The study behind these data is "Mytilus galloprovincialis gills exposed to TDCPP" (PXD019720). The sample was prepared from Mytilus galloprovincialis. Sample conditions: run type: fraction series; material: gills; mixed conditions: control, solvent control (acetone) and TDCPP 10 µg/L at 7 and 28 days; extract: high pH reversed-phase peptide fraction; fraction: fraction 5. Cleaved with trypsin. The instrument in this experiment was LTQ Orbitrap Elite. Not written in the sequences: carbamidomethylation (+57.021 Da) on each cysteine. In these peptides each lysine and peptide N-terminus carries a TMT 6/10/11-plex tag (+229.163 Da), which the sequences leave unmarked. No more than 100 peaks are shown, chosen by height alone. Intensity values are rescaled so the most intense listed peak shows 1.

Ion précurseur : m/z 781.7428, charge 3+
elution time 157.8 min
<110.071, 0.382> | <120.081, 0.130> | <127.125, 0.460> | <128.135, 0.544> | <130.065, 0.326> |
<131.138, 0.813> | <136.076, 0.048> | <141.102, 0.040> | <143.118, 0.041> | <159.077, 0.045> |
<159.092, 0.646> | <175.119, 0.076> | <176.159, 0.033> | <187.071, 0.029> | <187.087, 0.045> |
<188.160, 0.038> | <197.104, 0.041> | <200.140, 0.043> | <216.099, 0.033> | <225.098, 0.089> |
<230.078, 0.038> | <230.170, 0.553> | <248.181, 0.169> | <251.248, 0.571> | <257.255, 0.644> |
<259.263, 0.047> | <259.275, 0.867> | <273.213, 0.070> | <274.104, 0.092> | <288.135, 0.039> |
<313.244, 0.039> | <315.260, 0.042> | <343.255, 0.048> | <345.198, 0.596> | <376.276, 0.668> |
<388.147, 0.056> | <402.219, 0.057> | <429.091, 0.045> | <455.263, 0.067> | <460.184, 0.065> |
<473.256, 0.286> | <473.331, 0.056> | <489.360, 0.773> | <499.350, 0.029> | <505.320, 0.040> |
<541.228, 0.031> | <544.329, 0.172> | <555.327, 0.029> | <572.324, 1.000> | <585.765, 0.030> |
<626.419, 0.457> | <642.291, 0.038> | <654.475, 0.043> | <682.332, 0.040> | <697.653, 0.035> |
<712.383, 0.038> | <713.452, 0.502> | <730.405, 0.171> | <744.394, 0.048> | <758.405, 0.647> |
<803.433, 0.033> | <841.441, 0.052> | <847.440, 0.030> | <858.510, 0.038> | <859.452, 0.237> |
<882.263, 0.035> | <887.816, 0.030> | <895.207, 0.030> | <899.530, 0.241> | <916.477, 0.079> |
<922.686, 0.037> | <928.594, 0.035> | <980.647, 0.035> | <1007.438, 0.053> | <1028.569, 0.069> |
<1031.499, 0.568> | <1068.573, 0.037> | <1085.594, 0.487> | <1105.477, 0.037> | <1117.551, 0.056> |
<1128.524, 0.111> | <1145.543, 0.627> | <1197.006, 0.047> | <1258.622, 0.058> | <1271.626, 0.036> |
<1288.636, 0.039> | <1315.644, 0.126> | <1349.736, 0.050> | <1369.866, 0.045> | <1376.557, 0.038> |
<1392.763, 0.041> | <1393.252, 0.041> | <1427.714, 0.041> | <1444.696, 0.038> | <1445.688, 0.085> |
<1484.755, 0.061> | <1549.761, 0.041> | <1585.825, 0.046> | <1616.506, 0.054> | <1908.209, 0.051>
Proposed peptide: N(deam)GAVWTGDNIGEWSHLK
P(correct): 99%
Calculated mass: 2342.2061 Da; Mass error: +0.2 ppm; Share of listed intensity explained: 71%; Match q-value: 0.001; Taxon: Mytilus galloprovincialis; Precursor neutral mass: 2342.207 Da; Order not shown by the fragments: none
Fragment matches: 572.324 b4, 131.138 reporter ion, 489.360 y2, 376.276 y1, 758.405 b5, 159.092 immonium W, 1145.543 b9, 345.198 b1, 1031.499 b8, 230.170 whole tag, 128.135 reporter ion, 713.452 y4, 1085.594 y7, 127.125 reporter ion, 626.419 y3, 110.071 immonium H, 473.256 b3, 899.530 y5, 859.452 b6, 544.329 a4, 730.405 a5, 1315.644 b11, 1128.524 b9-NH3, 274.104 TGD internal, 225.098 SH internal, 916.477 b7, 1028.569 y6, 460.184 WTGD internal, 1258.622 b10, 402.219 b2, 388.147 TGDN internal, 1117.551 a9, 841.441 b6-H2O, 1585.825 y12, 159.077 TG internal, 197.104 SH-CO internal, 288.135 WT internal, 1444.696 b12, 230.078 DN internal, 1068.573 y7-NH3, 187.071 GE internal